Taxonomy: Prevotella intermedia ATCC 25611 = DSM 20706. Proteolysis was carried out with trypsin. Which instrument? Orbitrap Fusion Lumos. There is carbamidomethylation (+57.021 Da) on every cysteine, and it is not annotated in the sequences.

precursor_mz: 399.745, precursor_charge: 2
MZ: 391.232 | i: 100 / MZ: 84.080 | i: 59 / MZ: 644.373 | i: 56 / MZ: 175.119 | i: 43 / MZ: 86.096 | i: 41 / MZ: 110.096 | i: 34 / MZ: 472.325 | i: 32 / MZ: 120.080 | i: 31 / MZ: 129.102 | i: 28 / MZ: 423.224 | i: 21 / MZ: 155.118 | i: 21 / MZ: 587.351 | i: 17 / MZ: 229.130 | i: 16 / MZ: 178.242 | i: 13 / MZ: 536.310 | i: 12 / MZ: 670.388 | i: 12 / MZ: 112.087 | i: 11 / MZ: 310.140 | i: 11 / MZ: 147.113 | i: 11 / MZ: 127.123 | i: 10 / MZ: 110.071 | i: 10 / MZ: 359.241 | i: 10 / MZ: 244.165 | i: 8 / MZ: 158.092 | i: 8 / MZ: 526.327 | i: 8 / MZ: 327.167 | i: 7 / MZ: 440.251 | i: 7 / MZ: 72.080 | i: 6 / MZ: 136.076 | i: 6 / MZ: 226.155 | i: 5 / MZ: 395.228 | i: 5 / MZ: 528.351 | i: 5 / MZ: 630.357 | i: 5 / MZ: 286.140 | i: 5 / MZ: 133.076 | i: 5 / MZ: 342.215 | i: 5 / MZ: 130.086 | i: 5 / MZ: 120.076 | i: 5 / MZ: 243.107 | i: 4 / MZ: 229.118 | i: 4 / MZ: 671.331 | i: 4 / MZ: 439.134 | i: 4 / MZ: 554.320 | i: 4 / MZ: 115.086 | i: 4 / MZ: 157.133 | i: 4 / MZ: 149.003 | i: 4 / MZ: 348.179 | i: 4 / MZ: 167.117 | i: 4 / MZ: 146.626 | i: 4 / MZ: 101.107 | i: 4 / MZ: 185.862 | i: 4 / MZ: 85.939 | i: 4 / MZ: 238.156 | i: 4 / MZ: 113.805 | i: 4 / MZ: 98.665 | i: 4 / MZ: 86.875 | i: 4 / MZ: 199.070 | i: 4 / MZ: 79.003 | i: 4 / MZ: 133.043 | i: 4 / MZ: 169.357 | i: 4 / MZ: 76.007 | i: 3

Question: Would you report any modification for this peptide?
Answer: Yes, it bears an acetaldehyde adduct on the N-terminus.

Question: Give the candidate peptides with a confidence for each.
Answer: (+26.02)-KGDIIAR [90%]

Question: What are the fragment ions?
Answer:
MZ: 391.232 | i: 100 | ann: prec-17^2 / MZ: 84.080 | i: 59 | ann: imm(K-17) / MZ: 644.373 | i: 56 | ann: y6 / MZ: 175.119 | i: 43 | ann: y1 / MZ: 86.096 | i: 41 | ann: imm(L/I) / MZ: 110.096 | i: 34 | ann: unknown / MZ: 472.325 | i: 32 | ann: y4 / MZ: 120.080 | i: 31 | ann: unknown / MZ: 129.102 | i: 28 | ann: unknown / MZ: 423.224 | i: 21 | ann: b4-17 / MZ: 155.118 | i: 21 | ann: b1 / MZ: 587.351 | i: 17 | ann: y5 / MZ: 229.130 | i: 16 | ann: y2-17 / MZ: 178.242 | i: 13 | ann: unknown / MZ: 536.310 | i: 12 | ann: b5-17 / MZ: 670.388 | i: 12 | ann: unknown / MZ: 112.087 | i: 11 | ann: imm(R-17) / MZ: 310.140 | i: 11 | ann: b3-17 / MZ: 147.113 | i: 11 | ann: unknown / MZ: 127.123 | i: 10 | ann: a1 / MZ: 110.071 | i: 10 | ann: unknown / MZ: 359.241 | i: 10 | ann: y3 / MZ: 244.165 | i: 8 | ann: unknown / MZ: 158.092 | i: 8 | ann: y1-17 / MZ: 526.327 | i: 8 | ann: unknown / MZ: 327.167 | i: 7 | ann: b3 / MZ: 440.251 | i: 7 | ann: b4 / MZ: 72.080 | i: 6 | ann: unknown / MZ: 136.076 | i: 6 | ann: unknown / MZ: 226.155 | i: 5 | ann: unknown / MZ: 395.228 | i: 5 | ann: unknown / MZ: 528.351 | i: 5 | ann: unknown / MZ: 630.357 | i: 5 | ann: unknown / MZ: 286.140 | i: 5 | ann: GDI internal / MZ: 133.076 | i: 5 | ann: unknown / MZ: 342.215 | i: 5 | ann: y3-17 / MZ: 130.086 | i: 5 | ann: unknown / MZ: 120.076 | i: 5 | ann: unknown / MZ: 243.107 | i: 4 | ann: unknown / MZ: 229.118 | i: 4 | ann: DI internal / MZ: 671.331 | i: 4 | ann: unknown / MZ: 439.134 | i: 4 | ann: unknown / MZ: 554.320 | i: 4 | ann: unknown / MZ: 115.086 | i: 4 | ann: unknown / MZ: 157.133 | i: 4 | ann: unknown / MZ: 149.003 | i: 4 | ann: unknown / MZ: 348.179 | i: 4 | ann: unknown / MZ: 167.117 | i: 4 | ann: unknown / MZ: 146.626 | i: 4 | ann: unknown / MZ: 101.107 | i: 4 | ann: imm(K) / MZ: 185.862 | i: 4 | ann: unknown / MZ: 85.939 | i: 4 | ann: unknown / MZ: 238.156 | i: 4 | ann: unknown / MZ: 113.805 | i: 4 | ann: unknown / MZ: 98.665 | i: 4 | ann: unknown / MZ: 86.875 | i: 4 | ann: unknown / MZ: 199.070 | i: 4 | ann: unknown / MZ: 79.003 | i: 4 | ann: unknown / MZ: 133.043 | i: 4 | ann: unknown / MZ: 169.357 | i: 4 | ann: unknown / MZ: 76.007 | i: 3 | ann: unknown

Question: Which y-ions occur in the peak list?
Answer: y1, y3, y4, y5 and y6.

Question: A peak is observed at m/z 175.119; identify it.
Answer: The ion y1 gives the peak at m/z 175.119; it corresponds to the last residue (R), charge 1+.

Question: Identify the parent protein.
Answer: Antibiotic ABC transporter ATP-binding protein (CTM50_09240, A0A2D3NCP8), residues 149 to 155 (not unique: other genes encoding it, 11).

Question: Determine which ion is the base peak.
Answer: Peak m/z 391.232 -> prec-17^2: the whole peptide after loss of ammonia.